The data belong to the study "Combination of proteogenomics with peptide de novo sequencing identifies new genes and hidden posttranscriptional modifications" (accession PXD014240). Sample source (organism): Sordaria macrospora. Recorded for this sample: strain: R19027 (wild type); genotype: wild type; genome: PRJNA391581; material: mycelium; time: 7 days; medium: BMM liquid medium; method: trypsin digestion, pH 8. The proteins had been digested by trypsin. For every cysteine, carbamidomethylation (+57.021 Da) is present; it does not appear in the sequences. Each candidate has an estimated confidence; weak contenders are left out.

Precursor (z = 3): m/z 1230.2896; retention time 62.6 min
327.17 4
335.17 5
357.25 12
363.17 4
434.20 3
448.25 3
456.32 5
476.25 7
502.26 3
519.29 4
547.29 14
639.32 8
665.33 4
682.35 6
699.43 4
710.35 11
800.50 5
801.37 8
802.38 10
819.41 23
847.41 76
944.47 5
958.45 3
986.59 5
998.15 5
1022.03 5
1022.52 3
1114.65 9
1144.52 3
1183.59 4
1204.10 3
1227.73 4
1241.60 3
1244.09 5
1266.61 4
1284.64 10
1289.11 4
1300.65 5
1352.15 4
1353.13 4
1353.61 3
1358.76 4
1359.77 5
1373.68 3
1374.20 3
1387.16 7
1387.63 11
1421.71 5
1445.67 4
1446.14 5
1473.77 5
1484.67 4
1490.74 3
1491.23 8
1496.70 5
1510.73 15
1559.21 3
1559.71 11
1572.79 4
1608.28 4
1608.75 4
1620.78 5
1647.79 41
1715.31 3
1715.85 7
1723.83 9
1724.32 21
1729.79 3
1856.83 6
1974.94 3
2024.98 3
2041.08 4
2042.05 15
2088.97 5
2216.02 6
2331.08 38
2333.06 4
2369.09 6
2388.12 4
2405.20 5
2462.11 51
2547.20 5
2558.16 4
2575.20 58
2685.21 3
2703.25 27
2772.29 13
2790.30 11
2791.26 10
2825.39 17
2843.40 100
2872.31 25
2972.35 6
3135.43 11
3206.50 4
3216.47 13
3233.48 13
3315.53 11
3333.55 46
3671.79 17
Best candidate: AGAYLAYHPPAATPEHPTQNQDMIQSVTGSVVIPK (firm, 99%)
Modifications: none
Chemical formula: C164H254N44O51S
Explained intensity: 60%
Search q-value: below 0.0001
Protein match: Uncharacterized protein (SMACR_04390, A0A8S8ZSW1)
Protein's organism: Sordaria macrospora
Neutral mass: 3687.847 Da
Marked peaks: 357.25 (y3) | 456.32 (y4) | 699.43 (y7) | 800.50 (y8) | 986.59 (y10) | 1114.65 (y11) | 1227.73 (y12) | 1358.76 (y13) | 2042.05 (y19) | 2405.20 (y22) | 1421.71 (y27++) | 363.17 (b4) | 476.25 (b5) | 547.29 (b6) | 710.35 (b7) | 847.41 (b8) | 944.47 (b9) | 1183.59 (b12) | 1284.64 (b13) | 1510.73 (b15) | 1647.79 (b16) | 2216.02 (b21) | 2331.08 (b22) | 2462.11 (b23) | 2575.20 (b24) | 2703.25 (b25) | 1352.15 (b25++) | 2790.30 (b26) | 3233.48 (b31) | 2825.39 (y27-NH3) | 1266.61 (b13-H2O) | 682.35 (b14-H2O++) | 2558.16 (b24-NH3) | 2685.21 (b25-H2O) | 2772.29 (b26-H2O) | 2872.31 (b27-NH3) | 1559.21 (b30-NH3++) | 3216.47 (b31-NH3) | 1608.28 (b31-H2O++) | 1608.75 (b31-NH3++) | 3315.53 (b32-NH3) | 335.17 (a4) | 448.25 (a5) | 519.29 (a6) | 819.41 (a8) | 2547.20 (a24) | 327.17 (internal PTQ) | 1559.71 (b30-NH3++ 13C)